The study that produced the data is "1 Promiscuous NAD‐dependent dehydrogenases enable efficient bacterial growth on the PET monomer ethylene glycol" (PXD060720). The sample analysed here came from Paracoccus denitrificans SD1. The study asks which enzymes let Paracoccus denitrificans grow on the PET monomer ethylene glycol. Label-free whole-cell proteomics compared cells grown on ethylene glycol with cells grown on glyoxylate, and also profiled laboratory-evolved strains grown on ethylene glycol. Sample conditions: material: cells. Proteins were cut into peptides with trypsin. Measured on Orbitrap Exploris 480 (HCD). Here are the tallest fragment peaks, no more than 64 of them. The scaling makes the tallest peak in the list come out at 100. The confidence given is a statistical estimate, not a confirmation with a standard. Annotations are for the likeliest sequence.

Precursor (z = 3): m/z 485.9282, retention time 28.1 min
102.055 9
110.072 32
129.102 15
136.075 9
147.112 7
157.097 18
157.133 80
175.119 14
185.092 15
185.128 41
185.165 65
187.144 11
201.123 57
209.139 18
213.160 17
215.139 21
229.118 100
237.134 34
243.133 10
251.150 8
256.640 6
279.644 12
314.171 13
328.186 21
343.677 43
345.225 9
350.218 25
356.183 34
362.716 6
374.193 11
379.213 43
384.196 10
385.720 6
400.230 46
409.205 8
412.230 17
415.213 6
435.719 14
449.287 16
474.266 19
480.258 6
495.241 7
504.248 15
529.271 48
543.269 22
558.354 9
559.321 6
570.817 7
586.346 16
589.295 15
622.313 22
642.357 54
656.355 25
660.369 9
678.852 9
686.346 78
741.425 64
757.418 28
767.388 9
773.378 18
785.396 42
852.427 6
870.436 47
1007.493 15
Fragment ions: 102.055 imm. E; 110.072 imm. H; 175.119 y1; 185.165 a2; 213.160 b2; 343.677 y6++; 345.225 y3; 350.218 b3; 374.193 HVH internal; 385.720 b7++; 415.213 y11+++; 435.719 y8++; 449.287 b4; 474.266 y4; 480.258 parent-NH3+++; 495.241 y9-H2O++; 504.248 y9++; 558.354 a5; 586.346 b5; 589.295 y5; 622.313 y11++; 678.852 y12++; 686.346 y6; 773.378 y7; 852.427 y8-H2O; 870.436 y8; 1007.493 y9
Peptide: VIHVHPSPDELGR
Confidence: 0.99
PTMs: none
Chemical formula: C64H102N20O19
Calculated mass: 1454.7630 Da
Error: -0.2 ppm
Backbone bonds with an ion: 11 of 12
Protein match: Thiamine pyrophosphate enzyme TPP binding domain protein (Pden_0633, A1AZQ1)
Location: 294-306
Species: Paracoccus denitrificans
Measured neutral mass: 1454.763 Da
Likely interfering peptide: VEVLEGPAR (2+), giving 229.118 b2; 328.186 b3; 400.230 y4; 529.271 y5; 642.357 y6; 741.425 y7